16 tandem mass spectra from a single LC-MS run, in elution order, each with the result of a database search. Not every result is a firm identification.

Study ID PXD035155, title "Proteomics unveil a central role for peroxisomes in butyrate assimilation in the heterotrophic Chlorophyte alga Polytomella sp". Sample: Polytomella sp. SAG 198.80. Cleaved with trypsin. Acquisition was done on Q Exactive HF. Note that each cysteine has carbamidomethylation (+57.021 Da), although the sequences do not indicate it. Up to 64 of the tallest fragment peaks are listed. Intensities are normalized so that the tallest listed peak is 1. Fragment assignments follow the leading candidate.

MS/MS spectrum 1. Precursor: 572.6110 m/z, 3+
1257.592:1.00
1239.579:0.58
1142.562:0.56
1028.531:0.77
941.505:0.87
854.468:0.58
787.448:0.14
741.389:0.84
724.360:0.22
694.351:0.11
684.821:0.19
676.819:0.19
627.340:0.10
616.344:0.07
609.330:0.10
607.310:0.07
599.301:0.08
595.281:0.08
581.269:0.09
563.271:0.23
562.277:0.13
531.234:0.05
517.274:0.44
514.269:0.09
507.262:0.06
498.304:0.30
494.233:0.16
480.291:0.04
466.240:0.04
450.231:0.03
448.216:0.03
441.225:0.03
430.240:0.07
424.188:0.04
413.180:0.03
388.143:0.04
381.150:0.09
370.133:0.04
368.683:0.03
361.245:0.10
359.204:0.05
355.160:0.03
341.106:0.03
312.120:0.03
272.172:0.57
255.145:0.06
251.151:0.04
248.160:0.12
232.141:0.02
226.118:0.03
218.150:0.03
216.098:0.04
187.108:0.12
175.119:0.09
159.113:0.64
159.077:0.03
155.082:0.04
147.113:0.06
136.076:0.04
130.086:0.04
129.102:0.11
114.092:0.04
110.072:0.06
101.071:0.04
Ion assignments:
y1+ +K 147.113
y2+ +T 248.160
y3+ +L 361.245
y4+ +H 498.304
y5+ +E 627.340
y6+ +N 741.389
y7+ +I 854.468
y8+ +S 941.505
y9+ +S 1028.531
b2+ +SV 187.108
y1-H2O+ 129.102
y1-NH3+ 130.086
y4-H2O+ 480.291
y5-H2O+ 609.330
y6-NH3+ 724.360
y12-NH3++ 684.821
b3-H2O+ 226.118
a2+ 159.113
int. SQ 216.098
int. HL 251.151
int. NEH 381.150
int. GSQD 388.143
int. INEH 494.233
imm. Q 101.071
imm. H 110.072
First choice: SVGSQDNSSINEHLTK
Posterior probability: 99%
Formula: C69H114N22O29; Explained intensity: 51%; Cleavage: one end was not made by the enzyme

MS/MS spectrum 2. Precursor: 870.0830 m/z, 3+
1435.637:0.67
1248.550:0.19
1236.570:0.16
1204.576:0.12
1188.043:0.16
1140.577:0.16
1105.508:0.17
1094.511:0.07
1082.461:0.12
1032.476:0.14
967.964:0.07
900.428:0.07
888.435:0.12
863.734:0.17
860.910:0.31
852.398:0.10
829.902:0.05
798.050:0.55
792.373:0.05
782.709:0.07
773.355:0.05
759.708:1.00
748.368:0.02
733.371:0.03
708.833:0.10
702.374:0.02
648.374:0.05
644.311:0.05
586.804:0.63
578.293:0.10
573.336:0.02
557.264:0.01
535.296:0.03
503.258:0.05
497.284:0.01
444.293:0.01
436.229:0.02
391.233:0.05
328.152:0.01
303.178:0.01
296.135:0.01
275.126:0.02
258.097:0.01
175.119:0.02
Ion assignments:
y1+ +R 175.119
y4+ +VVA 444.293
y5+ +E 573.336
y6+ +E 702.374
y8+ +GE 888.435
y10++ +QR 586.804
y11++ +D 644.311
y12++ +E 708.833
y13++ +E 773.355
y14++ +L 829.902
y16++ +YL 967.964
y17++ +E 1032.476
y19+++ +GR 759.708
y20+++ +N(+0.98) 798.050
b12+ 1435.637
b18++ 1082.461
y10-NH3++ 578.293
y20-NH3++ 1188.043
parent-H2O+++ 863.734
First choice: SQN(+0.98)GREYLLEEDQRGEEEVVAR picked at isotope +1
Posterior probability: 80%
Close rivals: SQ(+0.98)NGREYLLEEDQRGEEEVVAR picked at isotope +1, 5%
Protein: H(+)-exporting diphosphatase (PPAR00522_LOCUS9440, A0A6U0VPJ2)

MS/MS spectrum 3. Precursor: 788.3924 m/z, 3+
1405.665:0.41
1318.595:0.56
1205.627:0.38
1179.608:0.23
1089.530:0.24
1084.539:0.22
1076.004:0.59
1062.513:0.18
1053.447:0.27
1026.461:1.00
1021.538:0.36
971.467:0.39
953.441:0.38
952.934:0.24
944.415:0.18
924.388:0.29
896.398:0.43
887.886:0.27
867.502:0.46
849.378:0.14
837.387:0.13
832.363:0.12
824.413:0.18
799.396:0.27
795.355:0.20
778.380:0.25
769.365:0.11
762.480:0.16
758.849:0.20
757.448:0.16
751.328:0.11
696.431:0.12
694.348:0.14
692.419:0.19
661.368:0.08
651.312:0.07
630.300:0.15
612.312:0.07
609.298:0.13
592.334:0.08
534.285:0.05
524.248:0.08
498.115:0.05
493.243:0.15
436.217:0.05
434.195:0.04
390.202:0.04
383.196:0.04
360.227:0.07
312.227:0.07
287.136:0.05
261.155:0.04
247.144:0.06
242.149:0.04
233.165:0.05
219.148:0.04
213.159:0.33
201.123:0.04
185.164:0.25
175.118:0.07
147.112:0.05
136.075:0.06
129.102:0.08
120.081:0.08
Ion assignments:
y1+ +K 147.112
y4+ +MGT 436.217
y5+ +G 493.243
y6+ +H 630.300
y10+ 971.467
y11+ +I 1084.539
y13+ +PD(+21.98) 1318.595
y14+ +S 1405.665
y17++ +EEQ 896.398
y18++ +I 952.934
y19++ +F 1026.461
y20++ +V 1076.004
b2+ +VL 213.159
b3+ +V 312.227
y1-H2O+ 129.102
y8-NH3+ 769.365
y10-H2O+ 953.441
y15-NH3++ 758.849
y17-NH3++ 887.886
y18-NH3++ 944.415
a2+ 185.164
int. VF-CO 219.148
int. VF 247.144
int. LVF 360.227
int. FIE 390.202
imm. F 120.081
First choice: VLVFIEEQSPDIGQGVHGMGTK with a sodium ion in place of a proton (+21.982 Da); the site is not settled
Posterior probability: 90%
Protein: S-adenosylmethionine synthase (PPAR00522_LOCUS7771, A0A7S0YBR9)

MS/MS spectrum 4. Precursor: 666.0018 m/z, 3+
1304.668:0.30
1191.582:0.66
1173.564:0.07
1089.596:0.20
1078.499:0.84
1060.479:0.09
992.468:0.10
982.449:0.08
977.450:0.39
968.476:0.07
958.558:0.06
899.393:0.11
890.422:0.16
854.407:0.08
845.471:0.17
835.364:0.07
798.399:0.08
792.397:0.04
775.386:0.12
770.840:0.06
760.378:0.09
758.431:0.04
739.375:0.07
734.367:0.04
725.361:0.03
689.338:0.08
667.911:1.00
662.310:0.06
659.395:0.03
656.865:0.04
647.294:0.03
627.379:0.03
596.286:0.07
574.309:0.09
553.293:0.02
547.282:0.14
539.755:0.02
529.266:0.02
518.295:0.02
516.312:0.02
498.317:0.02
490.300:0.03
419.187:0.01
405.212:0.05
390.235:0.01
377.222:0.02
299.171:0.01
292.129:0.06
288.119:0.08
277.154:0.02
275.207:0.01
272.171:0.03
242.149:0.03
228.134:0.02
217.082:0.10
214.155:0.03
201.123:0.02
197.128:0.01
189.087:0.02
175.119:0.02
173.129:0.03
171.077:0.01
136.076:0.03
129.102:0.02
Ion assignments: -
First choice: unidentified

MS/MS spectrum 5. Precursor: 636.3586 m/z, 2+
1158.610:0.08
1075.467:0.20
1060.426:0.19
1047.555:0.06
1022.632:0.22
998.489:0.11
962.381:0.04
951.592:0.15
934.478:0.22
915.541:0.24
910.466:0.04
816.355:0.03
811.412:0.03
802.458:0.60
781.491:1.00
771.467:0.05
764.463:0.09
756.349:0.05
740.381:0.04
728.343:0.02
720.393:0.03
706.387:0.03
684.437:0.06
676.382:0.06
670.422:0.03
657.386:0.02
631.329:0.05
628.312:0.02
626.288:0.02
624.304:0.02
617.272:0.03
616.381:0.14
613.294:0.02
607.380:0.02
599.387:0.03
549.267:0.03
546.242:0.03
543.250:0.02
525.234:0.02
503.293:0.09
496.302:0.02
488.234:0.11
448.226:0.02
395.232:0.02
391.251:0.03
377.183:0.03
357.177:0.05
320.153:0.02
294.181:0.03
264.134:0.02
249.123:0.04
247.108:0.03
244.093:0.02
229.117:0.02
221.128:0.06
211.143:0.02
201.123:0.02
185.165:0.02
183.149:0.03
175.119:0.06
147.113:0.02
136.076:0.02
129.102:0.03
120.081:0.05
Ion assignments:
y1+ +R 175.119
y4+ +TIN 503.293
y5+ +L 616.381
y6+ +W 802.458
y7+ +I 915.541
b2+ +LN(+0.98) 229.117
b3+ +Q 357.177
a2+ 201.123
First choice: LN(+0.98)QIWLTINR
Posterior probability: 99%
Formula: C58H94N16O16; Explained intensity: 24%; Protein: cytochrome-c oxidase (PPAR00522_LOCUS13761, A0A7S0V2N7)

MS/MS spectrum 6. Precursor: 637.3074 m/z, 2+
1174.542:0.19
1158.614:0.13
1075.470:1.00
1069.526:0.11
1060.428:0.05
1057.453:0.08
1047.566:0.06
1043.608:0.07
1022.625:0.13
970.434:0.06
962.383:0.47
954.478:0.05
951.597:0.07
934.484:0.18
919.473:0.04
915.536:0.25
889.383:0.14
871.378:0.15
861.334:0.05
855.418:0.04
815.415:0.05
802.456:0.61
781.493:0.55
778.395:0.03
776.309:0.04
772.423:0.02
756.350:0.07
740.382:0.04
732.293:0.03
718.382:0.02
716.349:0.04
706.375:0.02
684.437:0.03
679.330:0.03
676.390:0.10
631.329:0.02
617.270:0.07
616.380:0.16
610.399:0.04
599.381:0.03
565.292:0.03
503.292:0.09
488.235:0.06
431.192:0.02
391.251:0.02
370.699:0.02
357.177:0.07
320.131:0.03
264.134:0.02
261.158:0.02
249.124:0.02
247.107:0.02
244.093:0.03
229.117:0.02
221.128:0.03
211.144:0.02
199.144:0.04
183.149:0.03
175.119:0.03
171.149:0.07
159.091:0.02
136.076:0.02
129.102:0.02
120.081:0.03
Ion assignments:
y4+ 617.270
y5+ +D 732.293
y6+ +E 861.334
y7+ +T 962.383
y8+ +L 1075.470
y9+ +V 1174.542
b2+ +VV 199.144
b9+ 1069.526
y8-H2O+ 1057.453
a2+ 171.149
imm. F 120.081
imm. W 159.091
First choice: VVLTEDFKDW and a sodium ion in place of a proton (+21.982 Da), position not fixed by the fragments
Posterior probability: 90%
Protein: Enoyl reductase (ER) domain-containing protein (PPAR00522_LOCUS15430, A0A7S0VAU5)

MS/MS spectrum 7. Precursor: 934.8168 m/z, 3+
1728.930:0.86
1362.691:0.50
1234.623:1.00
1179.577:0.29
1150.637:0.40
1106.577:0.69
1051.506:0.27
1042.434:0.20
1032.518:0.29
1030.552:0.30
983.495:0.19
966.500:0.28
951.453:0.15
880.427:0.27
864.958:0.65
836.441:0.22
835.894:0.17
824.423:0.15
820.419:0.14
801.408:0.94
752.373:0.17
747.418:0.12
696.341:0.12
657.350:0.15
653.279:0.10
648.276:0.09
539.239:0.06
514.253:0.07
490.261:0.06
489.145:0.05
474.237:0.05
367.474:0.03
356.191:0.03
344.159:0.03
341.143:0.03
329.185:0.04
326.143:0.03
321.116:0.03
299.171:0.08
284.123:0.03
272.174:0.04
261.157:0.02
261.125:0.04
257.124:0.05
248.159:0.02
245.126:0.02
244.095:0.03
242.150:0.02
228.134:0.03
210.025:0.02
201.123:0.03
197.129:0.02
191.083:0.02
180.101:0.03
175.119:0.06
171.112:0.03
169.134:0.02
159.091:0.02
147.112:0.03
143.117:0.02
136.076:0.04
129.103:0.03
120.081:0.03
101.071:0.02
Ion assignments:
y1+ +R 175.119
y4+ +DLS 490.261
y7+ +PVN(+0.98) 801.408
y9+ +TK 1030.552
y11+ +GF 1234.623
y12+ +Q 1362.691
y15++ +PVI 836.441
y16+ +G 1728.930
y16++ 864.958
b2+ +AV 171.112
b3+ +Q 299.171
b5+ +QS 514.253
y2-NH3+ 245.126
a2+ 143.117
int. PV-CO 169.134
int. PV 197.129
int. TV 201.123
int. VQ 228.134
int. IQ 242.150
int. QQ 257.124
int. VQQ 356.191
imm. Q 101.071
imm. F 120.081
First choice: AVQQSTGTVAMGPVIQGFTKPVN(+0.98)DLSR
Posterior probability: 85%
Close rivals: another sequence or form, 15%
Formula: C121H200N34O40S; Explained intensity: 50%; Protein: Phosphate acetyltransferase (PPAR00522_LOCUS16379, A0A7S0VCB8)

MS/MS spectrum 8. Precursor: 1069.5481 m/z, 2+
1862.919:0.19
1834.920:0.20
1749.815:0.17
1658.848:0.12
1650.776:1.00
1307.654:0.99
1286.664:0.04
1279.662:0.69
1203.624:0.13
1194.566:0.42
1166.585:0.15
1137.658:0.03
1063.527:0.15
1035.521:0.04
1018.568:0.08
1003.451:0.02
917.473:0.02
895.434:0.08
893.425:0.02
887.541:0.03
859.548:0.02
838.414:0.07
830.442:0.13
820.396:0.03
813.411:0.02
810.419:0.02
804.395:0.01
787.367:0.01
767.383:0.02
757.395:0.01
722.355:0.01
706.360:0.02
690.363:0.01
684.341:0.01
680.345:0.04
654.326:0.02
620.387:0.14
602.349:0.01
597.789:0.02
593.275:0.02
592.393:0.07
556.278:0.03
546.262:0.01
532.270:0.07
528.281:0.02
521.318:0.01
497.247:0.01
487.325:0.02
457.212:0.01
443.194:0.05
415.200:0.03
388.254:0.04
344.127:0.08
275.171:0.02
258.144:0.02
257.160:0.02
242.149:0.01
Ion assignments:
y2+ +QK 275.171
y3+ +L 388.254
y4+ +V 487.325
y5+ +D 602.349
y7+ +PM 830.442
b5+ 680.345
b6+ +S 767.383
b7+ +A 838.414
b8+ +G 895.434
b10+ +PA 1063.527
b10++ 532.270
b11+ +M 1194.566
b11++ 597.789
b12+ +L 1307.654
b12++ 654.326
b15+ +PMD 1650.776
b16+ +V 1749.815
b17+ +L 1862.919
y2-H2O+ 257.160
y2-NH3+ 258.144
y7-NH3+ 813.411
b7-H2O+ 820.396
a7+ 810.419
a12+ 1279.662
a17+ 1834.920
int. LQ 242.149
int. PMD 344.127
int. PMDV 443.194
int. LPMD 457.212
int. PMDVL 556.278
int. PMDVLQ 684.341
First choice: RVYNFSAGPAMLPMDVLQK picked at isotope +1
Posterior probability: 99%
Formula: C96H153N25O26S2; Explained intensity: 81%; Protein: Phosphoserine aminotransferase (PPAR00522_LOCUS22059, A0A7S0VRF6)

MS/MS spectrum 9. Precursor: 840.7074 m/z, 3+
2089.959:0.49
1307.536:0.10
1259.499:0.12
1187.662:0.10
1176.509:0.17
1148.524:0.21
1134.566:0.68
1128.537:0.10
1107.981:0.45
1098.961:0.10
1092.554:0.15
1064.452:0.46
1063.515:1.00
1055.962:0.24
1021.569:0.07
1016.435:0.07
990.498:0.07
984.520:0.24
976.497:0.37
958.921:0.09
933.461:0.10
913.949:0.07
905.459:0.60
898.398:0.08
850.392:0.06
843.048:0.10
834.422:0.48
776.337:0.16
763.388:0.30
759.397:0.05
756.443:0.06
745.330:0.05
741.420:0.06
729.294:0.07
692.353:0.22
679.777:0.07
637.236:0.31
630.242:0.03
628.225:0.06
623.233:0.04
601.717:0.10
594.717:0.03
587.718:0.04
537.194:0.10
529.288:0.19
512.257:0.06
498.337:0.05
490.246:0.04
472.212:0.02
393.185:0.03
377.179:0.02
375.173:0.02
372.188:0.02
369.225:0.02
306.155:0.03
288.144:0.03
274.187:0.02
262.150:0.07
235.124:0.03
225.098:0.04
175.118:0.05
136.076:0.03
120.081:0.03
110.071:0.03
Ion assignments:
y1+ +R 175.118
y4+ +PAW 529.288
y5+ +Y 692.353
y6+ +A 763.388
y7+ +A 834.422
y8+ +A 905.459
y9+ +A 976.497
y11+ +AS 1134.566
y16++ 850.392
y21++ 1107.981
y22++ +H 1176.509
b3+ +APH 306.155
b4+ +S 393.185
b5+ +P 490.246
b10++ 537.194
b11++ +E 601.717
b12++ +A 637.236
b14++ +IA 729.294
y4-NH3+ 512.257
y20-NH3++ 1055.962
b3-H2O+ 288.144
b4-H2O+ 375.173
b12-H2O++ 628.225
int. HS 225.098
int. AAAY 377.179
imm. H 110.071
imm. Y 136.076
First choice: APHSPDSEVDEAIASAAAAYPAWR with a calcium ion in place of two protons (+37.947 Da); the site is not settled
Posterior probability: 90%
Protein: methylmalonate-semialdehyde dehydrogenase (CoA acylating) (PPAR00522_LOCUS416, A0A7S0UIT6)

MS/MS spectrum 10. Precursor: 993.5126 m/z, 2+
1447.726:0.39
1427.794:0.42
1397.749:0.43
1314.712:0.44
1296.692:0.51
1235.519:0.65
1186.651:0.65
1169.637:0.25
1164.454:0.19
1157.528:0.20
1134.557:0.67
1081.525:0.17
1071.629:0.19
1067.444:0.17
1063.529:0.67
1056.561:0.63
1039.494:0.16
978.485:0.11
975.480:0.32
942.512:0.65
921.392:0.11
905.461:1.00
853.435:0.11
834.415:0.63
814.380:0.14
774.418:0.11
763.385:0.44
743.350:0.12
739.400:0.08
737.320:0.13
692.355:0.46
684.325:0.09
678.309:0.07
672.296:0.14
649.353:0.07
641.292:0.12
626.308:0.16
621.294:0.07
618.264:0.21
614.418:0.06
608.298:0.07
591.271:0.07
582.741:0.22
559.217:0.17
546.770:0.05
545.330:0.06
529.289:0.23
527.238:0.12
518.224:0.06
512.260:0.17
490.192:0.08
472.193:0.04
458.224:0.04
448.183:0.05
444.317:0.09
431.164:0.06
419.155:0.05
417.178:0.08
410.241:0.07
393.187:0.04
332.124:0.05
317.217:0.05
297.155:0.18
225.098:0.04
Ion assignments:
y4+ 444.317
y6+ +AV 614.418
y10+ 1071.629
y11+ +N(+0.98) 1186.651
y12+ +Q 1314.712
y13+ +I 1427.794
b5+ 559.217
b6+ +I 672.296
y11-NH3+ 1169.637
y12-H2O+ 1296.692
y12-NH3++ 649.353
b6-CH4SO+ 608.298
a3+ 332.124
int. PAQ 297.155
First choice: M(+15.99)DPAQIQN(+0.98)DIQTAVALLK
Posterior probability: 80%
Close rivals: MDP(+15.99)AQIQN(+0.98)DIQTAVALLK, 5%
Protein: Dienelactone hydrolase domain-containing protein (PPAR00522_LOCUS7713, A0A7S0UT84)

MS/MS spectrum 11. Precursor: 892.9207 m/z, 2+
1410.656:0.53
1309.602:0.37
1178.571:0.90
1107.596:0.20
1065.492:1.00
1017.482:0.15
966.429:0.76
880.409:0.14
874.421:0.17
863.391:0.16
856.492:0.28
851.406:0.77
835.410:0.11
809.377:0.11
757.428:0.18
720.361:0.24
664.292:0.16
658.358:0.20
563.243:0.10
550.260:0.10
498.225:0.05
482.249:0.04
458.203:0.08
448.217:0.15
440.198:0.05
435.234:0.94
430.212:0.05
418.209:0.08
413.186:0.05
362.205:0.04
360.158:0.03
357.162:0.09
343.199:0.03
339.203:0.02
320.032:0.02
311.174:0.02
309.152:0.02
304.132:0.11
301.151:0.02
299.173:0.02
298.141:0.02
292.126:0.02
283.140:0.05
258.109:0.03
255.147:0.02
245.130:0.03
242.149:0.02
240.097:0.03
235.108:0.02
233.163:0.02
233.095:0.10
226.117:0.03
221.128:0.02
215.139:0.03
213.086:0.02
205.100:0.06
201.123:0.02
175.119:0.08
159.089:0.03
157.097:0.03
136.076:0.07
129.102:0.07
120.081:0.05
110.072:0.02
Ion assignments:
y1+ +R 175.119
y3+ +PY 435.234
y4+ +D 550.260
y6+ +GI 720.361
y7+ +M 851.406
y8+ +D 966.429
y10+ +LV 1178.571
y11+ +M 1309.602
y12+ +T 1410.656
b2+ +TM 233.095
b3+ +A 304.132
b10+ 1065.492
y3-NH3+ 418.209
b4-H2O+ 357.162
b5-H2O+ 458.203
a2+ 205.100
int. DP 213.086
int. ML 245.130
imm. Y 136.076
First choice: TMAATMLVDMGIDPYR
Posterior probability: 99%
Formula: C76H125N19O24S3; Explained intensity: 67%; Protein: 3-hydroxyacyl-CoA dehydrogenase (PPAR00522_LOCUS4198, A0A7S0UTE4); Cleavage: one end was not made by the enzyme

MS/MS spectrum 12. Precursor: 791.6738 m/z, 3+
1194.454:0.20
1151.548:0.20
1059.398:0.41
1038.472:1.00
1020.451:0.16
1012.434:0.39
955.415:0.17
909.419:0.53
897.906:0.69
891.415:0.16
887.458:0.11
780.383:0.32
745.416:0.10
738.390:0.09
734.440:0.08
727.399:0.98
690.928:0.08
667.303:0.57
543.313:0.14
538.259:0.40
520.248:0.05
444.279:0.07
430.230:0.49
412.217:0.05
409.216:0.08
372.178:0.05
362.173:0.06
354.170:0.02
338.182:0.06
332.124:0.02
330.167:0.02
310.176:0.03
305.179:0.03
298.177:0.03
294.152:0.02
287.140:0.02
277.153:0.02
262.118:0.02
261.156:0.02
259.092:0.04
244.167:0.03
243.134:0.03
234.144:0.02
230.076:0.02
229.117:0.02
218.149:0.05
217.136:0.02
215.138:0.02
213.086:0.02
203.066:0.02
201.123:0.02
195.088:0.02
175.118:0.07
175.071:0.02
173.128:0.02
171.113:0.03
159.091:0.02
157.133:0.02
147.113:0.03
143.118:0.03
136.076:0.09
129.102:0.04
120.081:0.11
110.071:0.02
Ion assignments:
y1+ +R 175.118
y2+ +Y 338.182
y3+ +A 409.216
y4+ +E 538.259
y5+ +E 667.303
y6+ +L 780.383
y7+ +E 909.419
y8+ +E 1038.472
y9+ +L 1151.548
y16++ 955.415
y17++ +N 1012.434
b2+ +DS 203.066
b10+ 1059.398
y4-H2O+ 520.248
y7-H2O+ 891.415
y8-H2O+ 1020.451
b3-H2O+ 332.124
a2+ 175.071
int. LE-CO 215.138
int. LE 243.134
int. EE 259.092
int. FN 262.118
int. YL 277.153
int. LEE 372.178
imm. F 120.081
imm. Y 136.076
First choice: DSFNDGTSVNYLEELEEAYR and a sodium ion in place of a proton (+21.982 Da), position not fixed by the fragments
Posterior probability: 90%
Protein: 2-oxoglutarate dehydrogenase, mitochondrial (PPAR00522_LOCUS21743, A0A7S0YTI5)

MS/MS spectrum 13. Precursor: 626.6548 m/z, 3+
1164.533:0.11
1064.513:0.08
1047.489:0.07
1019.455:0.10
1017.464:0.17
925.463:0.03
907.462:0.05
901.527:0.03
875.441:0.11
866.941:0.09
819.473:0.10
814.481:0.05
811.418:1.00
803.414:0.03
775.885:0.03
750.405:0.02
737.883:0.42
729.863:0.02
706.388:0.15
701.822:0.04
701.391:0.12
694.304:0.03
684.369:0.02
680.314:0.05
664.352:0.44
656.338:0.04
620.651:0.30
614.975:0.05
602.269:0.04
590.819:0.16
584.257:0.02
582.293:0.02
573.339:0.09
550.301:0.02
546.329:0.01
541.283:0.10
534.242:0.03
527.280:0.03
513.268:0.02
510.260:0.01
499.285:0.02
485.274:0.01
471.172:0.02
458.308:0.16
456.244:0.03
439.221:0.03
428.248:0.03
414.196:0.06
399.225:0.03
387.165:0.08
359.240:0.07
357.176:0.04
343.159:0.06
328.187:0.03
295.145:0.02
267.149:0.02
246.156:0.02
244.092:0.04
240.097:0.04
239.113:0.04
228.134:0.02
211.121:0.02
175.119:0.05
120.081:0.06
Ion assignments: -
First choice: no peptide assigned

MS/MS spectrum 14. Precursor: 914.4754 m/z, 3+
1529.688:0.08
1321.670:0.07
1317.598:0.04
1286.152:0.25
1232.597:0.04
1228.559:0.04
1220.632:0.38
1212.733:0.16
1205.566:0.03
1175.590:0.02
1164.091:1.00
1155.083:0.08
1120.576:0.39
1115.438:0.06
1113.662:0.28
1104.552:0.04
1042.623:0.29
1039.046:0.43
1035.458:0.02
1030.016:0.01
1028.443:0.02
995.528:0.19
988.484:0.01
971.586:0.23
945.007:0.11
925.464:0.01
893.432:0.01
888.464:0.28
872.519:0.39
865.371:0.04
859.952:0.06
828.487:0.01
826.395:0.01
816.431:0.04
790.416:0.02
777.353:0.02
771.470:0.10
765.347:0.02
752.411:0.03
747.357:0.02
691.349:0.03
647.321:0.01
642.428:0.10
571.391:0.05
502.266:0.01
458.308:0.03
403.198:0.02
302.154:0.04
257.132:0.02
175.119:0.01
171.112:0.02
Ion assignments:
y1+ +R 175.119
y4+ +AIV 458.308
y5+ +I 571.391
y6+ +A 642.428
y7+ +E 771.470
y8+ +T 872.519
y9+ +V 971.586
y10+ +A 1042.623
y11+ +A 1113.662
y12+ +V 1212.733
y15++ +GPD(+21.98) 752.411
y17++ +GA 816.431
y18++ +S 859.952
y19++ +G 888.464
y20++ +L 945.007
y21++ +T 995.528
y22++ +S 1039.046
y23++ +Y 1120.576
y24++ +S 1164.091
y25++ +L 1220.632
y26++ +M 1286.152
y27++ +A 1321.670
b2+ +VA 171.112
b3+ +M 302.154
b5+ +LS 502.266
b16+ 1529.688
y24-H2O++ 1155.083
b6-H2O+ 647.321
int. AMLS 403.198
First choice: VAMLSYSTLGSGAGPDVAAVTEAIAIVR plus a sodium ion in place of a proton (+21.982 Da), site not determined
Posterior probability: 90%
Protein: Phosphate acetyltransferase (PPAR00522_LOCUS16379, A0A7S0VCB8)

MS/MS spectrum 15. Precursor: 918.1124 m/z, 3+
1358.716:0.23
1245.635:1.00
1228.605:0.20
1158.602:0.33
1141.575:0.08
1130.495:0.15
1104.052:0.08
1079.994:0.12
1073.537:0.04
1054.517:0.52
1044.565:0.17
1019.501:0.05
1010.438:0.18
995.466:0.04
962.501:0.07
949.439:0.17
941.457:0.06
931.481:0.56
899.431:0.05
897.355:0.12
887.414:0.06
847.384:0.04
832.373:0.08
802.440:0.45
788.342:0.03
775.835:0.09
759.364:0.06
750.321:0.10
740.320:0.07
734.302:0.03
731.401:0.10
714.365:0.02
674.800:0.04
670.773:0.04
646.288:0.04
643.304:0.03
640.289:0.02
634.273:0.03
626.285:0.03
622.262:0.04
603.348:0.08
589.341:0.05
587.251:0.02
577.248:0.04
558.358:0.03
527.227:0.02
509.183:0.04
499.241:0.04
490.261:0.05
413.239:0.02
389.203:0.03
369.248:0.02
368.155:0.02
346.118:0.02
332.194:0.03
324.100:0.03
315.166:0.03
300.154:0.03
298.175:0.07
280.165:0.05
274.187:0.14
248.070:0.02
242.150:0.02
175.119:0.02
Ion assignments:
y3+ +QGK 332.194
y5+ +LI 558.358
y16++ 949.439
y18++ +PL 1054.517
y19++ +V 1104.052
b2+ +SC 248.070
b15++ 887.414
y3-NH3+ 315.166
b5-H2O+ 527.227
b6-H2O+ 626.285
First choice: SCPSLVPLPCDRFEDAFMALIQGK picked at isotope +1
Posterior probability: 85%
Close rivals: another sequence or form, 15%
Formula: C121H191N31O36S3; Explained intensity: 15%; Protein: Prephenate dehydratase domain-containing protein (PPAR00522_LOCUS5723, A0A7S0UU47)

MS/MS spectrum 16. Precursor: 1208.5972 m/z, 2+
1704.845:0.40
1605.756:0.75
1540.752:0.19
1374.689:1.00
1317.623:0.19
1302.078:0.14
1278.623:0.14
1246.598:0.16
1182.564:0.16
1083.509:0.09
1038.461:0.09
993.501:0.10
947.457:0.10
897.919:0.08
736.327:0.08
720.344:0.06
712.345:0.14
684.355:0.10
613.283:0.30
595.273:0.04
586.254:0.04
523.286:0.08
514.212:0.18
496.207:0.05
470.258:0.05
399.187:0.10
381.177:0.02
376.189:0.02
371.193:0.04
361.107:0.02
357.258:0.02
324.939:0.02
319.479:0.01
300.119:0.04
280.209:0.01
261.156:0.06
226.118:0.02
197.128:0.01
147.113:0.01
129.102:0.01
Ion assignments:
y1+ +K 147.113
y2+ +N 261.156
y4+ +YV 523.286
y14+ 1704.845
b2+ +VP 197.128
b4+ +SD 399.187
b6+ +VD 613.283
b7+ +V 712.345
y1-H2O+ 129.102
b4-H2O+ 381.177
b6-H2O+ 595.273
a4+ 371.193
a7+ 684.355
int. PSD 300.119
int. PSDVD 514.212
First choice: VPSDVDVVCAPPFLFLDYVNK and a sodium ion in place of a proton (+21.982 Da), position not fixed by the fragments
Posterior probability: 35%
Close rivals: another sequence or form, 65%